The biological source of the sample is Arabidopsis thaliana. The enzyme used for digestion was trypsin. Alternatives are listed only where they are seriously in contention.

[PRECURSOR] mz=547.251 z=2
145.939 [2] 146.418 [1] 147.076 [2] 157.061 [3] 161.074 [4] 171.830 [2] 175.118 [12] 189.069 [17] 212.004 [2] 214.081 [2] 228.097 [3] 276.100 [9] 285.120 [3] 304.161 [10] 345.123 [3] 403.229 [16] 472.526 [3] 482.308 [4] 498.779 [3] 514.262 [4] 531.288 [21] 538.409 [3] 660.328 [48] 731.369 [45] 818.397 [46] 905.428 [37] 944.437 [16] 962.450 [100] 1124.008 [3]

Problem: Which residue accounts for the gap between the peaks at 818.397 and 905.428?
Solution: The two peaks differ by 87.031; this matches serine (S), residue mass 87.032.

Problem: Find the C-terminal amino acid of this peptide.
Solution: R = arginine.

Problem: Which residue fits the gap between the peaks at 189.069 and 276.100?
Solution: The spacing comes out at 87.031. That corresponds to serine (S), residue mass 87.032.

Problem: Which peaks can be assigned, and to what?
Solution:
ion	m/z
y1 +R	175.118
y2 +E	304.161
y3 +V	403.229
y4 +Q	531.288
y5 +E	660.328
y6 +A	731.369
y7 +S	818.397
y8 +S	905.428
y9 +G	962.450
b2 +MG	189.069
b3 +S	276.100
y4-NH3	514.262
y9-H2O	944.437
b4-H2O	345.123
a2	161.074

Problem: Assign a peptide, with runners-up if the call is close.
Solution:
  MGSSAEQVER: confident, 99%

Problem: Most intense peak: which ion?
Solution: m/z 962.450, ion y9, the last 9 residues (GSSAEQVER), charge 1+.